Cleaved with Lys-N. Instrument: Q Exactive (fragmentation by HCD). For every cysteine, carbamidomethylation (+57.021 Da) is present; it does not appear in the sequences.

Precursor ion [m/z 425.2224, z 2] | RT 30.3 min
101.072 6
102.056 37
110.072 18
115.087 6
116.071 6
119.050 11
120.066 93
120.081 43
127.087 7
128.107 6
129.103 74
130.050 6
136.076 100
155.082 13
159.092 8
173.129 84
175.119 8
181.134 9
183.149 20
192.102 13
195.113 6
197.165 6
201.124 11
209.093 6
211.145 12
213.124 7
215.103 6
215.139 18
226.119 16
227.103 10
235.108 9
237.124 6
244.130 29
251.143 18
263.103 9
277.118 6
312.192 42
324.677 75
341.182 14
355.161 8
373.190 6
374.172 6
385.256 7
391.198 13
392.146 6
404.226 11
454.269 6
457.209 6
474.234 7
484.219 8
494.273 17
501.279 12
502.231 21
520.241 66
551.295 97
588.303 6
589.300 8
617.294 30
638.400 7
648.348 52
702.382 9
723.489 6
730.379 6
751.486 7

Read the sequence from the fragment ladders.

Given a precursor m/z of 425.2224 and a charge of 2+, the neutral mass equals 848.430 Da.

b ladder from the N-terminus, baseline proton = 1.007:
b2 244.130: +243.123 = a gap, perhaps D + K, or R + S
b3 391.198: +147.068 = F
b4 520.241: +129.043 = E
b5 617.294: +97.053 = P
b6 730.379: +113.085 = L/I
From the last b ion up to MH+ less water: 101.05 = T

Sequence with mass gaps: [243.123]FEPLT. Mass does not tell L from I, so L stands for either.

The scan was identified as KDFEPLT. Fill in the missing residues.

243.123 = KD (calculated 243.122)
Whole peptide: calculated 848.428 Da, measured 848.430.

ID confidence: secure
Explained peaks:
| m/z | ion |
|---|---|
| 120.066 | y1 |
| 244.130 | b2 |
| 391.198 | b3 |
| 520.241 | b4 |
| 617.294 | b5 |
| 730.379 | b6 |
| 102.056 | y1-H2O |
| 215.139 | y2-H2O |
| 312.192 | y3-H2O |
| 588.303 | y5-H2O |
| 226.119 | b2-H2O |
| 227.103 | b2-NH3 |
| 373.190 | b3-H2O |
| 374.172 | b3-NH3 |
| 502.231 | b4-H2O |
| 589.300 | a5 |
| 702.382 | a6 |
| 392.146 | int. DFE |
| 120.081 | immonium F |